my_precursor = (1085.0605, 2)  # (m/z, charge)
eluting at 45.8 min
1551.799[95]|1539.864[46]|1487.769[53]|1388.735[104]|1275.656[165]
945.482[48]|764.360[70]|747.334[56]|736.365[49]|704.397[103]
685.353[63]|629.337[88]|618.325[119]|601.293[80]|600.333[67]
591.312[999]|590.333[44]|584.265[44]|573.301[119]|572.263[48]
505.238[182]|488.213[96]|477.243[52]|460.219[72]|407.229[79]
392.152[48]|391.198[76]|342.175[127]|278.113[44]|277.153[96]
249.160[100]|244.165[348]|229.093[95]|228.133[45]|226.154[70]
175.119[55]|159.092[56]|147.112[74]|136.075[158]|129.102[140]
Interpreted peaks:
129.102 y1-H2O
136.075 Y immonium
147.112 y1
226.154 y2-H2O
228.133 internal NL
229.093 internal NN
244.165 y2
249.160 a2
277.153 b2
278.113 internal YN
342.175 internal NNL
391.198 b3
392.152 internal YNN
407.229 y3
477.243 a4
488.213 b4-NH3
505.238 b4
573.301 y5-H2O
591.312 y5
601.293 b5-NH3
618.325 b5
704.397 y6
764.360 b6-NH3
1275.656 y12
1388.735 y13
1551.799 y14
Sequences that fit: {"LYNNLYIGSQDALIPSYPK": "99%"}
Chemical formula: C101H153N23O30 | Calculated monoisotopic mass: 2168.1154 Da | Precursor error: -4.1 ppm | Share of listed intensity explained: 82% | Cleavages seen: 11 of 18 | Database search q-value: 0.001 | Neutral mass: 2168.106 Da | Residues whose order the peaks leave open: L1-Y2, G8-L13, P15-S16

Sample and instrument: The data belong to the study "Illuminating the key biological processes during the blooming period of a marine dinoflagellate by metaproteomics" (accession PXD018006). The sample under study is from Prorocentrum donghaiense. Metaproteomic comparison of field-collected cells of the bloom-forming marine dinoflagellate Prorocentrum donghaiense at non-bloom, mid-bloom and late-bloom stages, asking how high biomass growth is sustained under low CO2 and inorganic nutrients. The deposited runs appear to be high-pH fractions of peptide samples. Experimental condition: material: cells (field phytoplankton); setting: coastal sea, dinoflagellate bloom area; extract: tryptic peptides, high-pH reversed-phase fraction. The digest was prepared with trypsin. Measured on Q Exactive HF (HCD).